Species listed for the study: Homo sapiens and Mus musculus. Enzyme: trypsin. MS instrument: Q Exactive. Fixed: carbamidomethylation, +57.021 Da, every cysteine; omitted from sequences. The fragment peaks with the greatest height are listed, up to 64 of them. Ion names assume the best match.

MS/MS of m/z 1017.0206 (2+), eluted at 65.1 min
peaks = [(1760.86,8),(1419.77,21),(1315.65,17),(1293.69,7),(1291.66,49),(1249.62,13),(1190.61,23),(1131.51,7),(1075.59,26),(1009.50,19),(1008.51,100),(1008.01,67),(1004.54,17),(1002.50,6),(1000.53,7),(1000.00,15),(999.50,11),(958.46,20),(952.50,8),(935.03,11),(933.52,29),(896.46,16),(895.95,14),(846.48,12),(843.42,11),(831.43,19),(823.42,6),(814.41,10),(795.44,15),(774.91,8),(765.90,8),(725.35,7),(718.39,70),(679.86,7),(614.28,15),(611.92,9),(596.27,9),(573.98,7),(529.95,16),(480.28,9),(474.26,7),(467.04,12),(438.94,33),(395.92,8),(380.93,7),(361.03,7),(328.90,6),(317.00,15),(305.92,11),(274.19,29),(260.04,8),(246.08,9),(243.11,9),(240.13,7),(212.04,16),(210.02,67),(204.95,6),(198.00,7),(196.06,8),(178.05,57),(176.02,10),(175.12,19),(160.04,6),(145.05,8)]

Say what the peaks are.
ion	m/z
y1	175.12
y2	274.19
y4	474.26
y6	718.39
y7	846.48
y8	933.52
y9	1004.54
y10	1075.59
y11	1190.61
y12	1291.66
y13	1419.77
y15 2+	831.43
y16 2+	895.95
y17 2+	952.50
b5	614.28
b7	843.42
b12	1315.65
y14-NH3 2+	765.90
b5-H2O	596.27
precursor-H2O 2+	1008.01
precursor-NH3 2+	1008.51
internal NQ	243.11
y16 2+ isotope	896.46

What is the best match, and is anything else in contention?
1. EIENQKTDAASKPFAEVR, probability 0.99